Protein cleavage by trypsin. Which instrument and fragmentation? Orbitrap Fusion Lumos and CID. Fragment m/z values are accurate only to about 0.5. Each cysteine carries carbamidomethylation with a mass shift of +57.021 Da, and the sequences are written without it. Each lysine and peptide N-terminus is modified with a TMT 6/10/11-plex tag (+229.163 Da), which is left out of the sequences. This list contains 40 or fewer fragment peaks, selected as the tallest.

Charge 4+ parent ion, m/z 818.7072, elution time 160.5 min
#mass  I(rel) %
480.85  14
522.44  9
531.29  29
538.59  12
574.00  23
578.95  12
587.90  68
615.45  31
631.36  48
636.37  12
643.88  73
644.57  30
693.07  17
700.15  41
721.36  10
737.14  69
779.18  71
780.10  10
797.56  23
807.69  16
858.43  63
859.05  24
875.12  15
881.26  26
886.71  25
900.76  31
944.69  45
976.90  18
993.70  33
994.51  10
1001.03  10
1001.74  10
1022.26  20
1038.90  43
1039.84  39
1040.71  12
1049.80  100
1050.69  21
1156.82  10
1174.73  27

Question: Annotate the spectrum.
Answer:
631.36: y4
538.59: y6²⁺ +SK
615.45: y8²⁺ +PG
643.88: y9²⁺ +G
737.14: y10²⁺ +W
858.43: y12²⁺ +GW
944.69: y14²⁺ +GD
1001.03: y15²⁺ +L
1049.80: y16²⁺ +P
700.15: y16³⁺
1156.82: y18²⁺ +TL
976.90: y21³⁺ +KEE
480.85: b4²⁺
531.29: b5²⁺ +T
1174.73: b6 +L
587.90: b6²⁺
636.37: b7²⁺ +P
693.07: b8²⁺ +L
721.36: b9²⁺ +G
779.18: b10²⁺ +D
807.69: b11²⁺ +G
900.76: b12²⁺ +W
993.70: b13²⁺ +W
1022.26: b14²⁺ +G
881.26: b18³⁺

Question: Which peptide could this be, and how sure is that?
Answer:
* DKEETLPLGDGWWGPGSKPSAK (prob. 0.99)

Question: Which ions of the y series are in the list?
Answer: y4, y6, y8, y9, y10, y12, y14, y15, y16, y18 and y21.